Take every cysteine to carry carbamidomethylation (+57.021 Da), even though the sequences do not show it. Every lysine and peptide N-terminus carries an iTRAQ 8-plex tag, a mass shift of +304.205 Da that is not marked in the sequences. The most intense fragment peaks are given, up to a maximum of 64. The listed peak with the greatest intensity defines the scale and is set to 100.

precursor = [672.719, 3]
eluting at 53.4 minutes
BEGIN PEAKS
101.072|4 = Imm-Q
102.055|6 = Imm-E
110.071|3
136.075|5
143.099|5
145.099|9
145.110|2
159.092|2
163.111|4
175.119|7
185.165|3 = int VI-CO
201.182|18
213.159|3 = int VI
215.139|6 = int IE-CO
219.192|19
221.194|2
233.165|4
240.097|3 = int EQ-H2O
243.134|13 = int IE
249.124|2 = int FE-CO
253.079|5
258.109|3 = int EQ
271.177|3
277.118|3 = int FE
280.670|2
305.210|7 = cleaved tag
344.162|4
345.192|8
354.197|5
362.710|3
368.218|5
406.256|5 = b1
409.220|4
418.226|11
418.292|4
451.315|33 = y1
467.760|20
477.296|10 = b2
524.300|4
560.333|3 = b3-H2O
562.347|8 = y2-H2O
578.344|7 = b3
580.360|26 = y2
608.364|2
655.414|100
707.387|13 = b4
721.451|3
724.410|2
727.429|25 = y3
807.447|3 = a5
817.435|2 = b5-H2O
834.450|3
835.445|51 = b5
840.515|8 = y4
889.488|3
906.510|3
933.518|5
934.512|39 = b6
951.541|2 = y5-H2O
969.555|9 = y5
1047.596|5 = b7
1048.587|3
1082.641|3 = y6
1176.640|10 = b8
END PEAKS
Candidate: TATEQVIELFEK
Reliability: 99%
Modifications: only the fixed ones
Calculated monoisotopic mass: 2015.1400 Da
Backbone bonds with an ion: 11 of 11
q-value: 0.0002
From protein: Large ribosomal subunit protein mL43 (C7M84_002341, A0A3R7PPX0)
Location: 163-174
Precursor neutral mass: 2015.135 Da
Order not fixed by the main ion series: none

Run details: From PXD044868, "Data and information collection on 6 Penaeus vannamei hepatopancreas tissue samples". Derived from Penaeus vannamei. Conditions of this sample: material: hepatopancreas; treatment: white spot syndrome virus infection; time: 12 h post infection. The protease here was trypsin. Recorded on Q Exactive HF.